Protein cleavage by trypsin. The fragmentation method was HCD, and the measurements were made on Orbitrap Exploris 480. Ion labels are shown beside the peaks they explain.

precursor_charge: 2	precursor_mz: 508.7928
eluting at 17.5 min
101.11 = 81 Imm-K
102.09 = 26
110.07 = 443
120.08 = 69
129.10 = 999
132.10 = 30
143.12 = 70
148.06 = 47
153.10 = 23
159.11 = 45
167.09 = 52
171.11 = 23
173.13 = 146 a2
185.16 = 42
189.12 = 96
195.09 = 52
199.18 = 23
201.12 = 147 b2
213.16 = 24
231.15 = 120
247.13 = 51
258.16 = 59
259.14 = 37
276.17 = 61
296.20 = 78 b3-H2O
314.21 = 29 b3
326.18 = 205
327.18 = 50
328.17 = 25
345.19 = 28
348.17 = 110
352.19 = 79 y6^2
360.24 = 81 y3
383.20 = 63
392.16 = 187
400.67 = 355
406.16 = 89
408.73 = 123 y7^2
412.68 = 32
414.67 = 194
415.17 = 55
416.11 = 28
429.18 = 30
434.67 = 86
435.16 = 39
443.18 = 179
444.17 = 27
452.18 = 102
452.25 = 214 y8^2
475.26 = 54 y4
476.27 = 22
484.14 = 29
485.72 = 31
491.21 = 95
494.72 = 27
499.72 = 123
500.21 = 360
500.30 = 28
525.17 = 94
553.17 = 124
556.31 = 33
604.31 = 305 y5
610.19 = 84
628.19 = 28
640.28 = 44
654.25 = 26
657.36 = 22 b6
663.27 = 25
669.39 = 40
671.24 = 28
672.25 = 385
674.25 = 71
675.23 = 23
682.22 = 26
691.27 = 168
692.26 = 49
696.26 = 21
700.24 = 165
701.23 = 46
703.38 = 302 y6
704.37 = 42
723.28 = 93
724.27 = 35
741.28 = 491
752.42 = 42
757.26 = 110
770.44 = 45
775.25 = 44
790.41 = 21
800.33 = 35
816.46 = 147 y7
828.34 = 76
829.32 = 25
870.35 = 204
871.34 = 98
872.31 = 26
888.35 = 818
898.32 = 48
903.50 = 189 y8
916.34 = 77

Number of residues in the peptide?
The peptide is 9 residues long.

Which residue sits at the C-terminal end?
Arginine, R.

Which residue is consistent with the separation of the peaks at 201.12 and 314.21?
The observed gap, 113.09, agrees with the residue mass of leucine or isoleucine (L/I), 113.08.

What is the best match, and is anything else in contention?
ISLVEDKGR
Conf.: confident

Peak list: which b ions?
b2, b3 and b6.